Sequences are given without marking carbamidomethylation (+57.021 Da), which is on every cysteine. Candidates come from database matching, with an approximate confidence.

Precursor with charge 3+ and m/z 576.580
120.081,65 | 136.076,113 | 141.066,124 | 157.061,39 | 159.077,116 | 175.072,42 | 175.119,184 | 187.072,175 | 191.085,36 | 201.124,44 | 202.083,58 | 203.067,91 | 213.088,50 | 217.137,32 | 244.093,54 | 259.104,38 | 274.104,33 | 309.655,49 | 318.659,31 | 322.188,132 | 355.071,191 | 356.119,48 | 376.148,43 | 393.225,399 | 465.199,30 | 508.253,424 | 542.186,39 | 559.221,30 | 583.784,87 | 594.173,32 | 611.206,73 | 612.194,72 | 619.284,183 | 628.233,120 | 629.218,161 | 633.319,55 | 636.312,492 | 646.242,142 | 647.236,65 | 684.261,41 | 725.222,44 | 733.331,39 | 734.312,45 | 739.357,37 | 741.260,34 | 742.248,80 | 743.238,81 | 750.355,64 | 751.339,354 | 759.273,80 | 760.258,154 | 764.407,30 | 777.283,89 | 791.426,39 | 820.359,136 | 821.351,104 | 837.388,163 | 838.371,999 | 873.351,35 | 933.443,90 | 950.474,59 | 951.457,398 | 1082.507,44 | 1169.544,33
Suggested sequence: ADSNGNSMLSN[Deamidated]QDAFR 98%
Elemental formula: C68H106N22O29S | Monoisotopic mass: 1726.7217 Da | Species: Homo sapiens | Precursor neutral mass: 1726.718 Da
Fragment ions:
y1: 175.119
y2: 322.188
y3: 393.225
y4: 508.253
y5: 636.312
y5²⁺: 318.659
y6: 751.339
y7: 838.371
y8: 951.457
b2: 187.072
b3: 274.104
b7: 646.242
b8: 777.283
y5-NH3: 619.284
y5-H2O²⁺: 309.655
y6-H2O: 733.331
y6-NH3: 734.312
y7-H2O: 820.359
y7-NH3: 821.351
y8-H2O: 933.443
b6-NH3: 542.186
b7-H2O: 628.233
b7-NH3: 629.218
b8-H2O: 759.273
b8-NH3: 760.258
b9-NH3: 873.351
a2: 159.077
internal DS-CO: 175.072
internal LS: 201.124
internal SN: 202.083
internal DS: 203.067
internal N[Deamidated]Q: 244.093
internal SNG: 259.104
immonium F: 120.081

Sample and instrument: The origin of the sample is Homo sapiens. Proteolysis was carried out with trypsin. Fragmentation: HCD.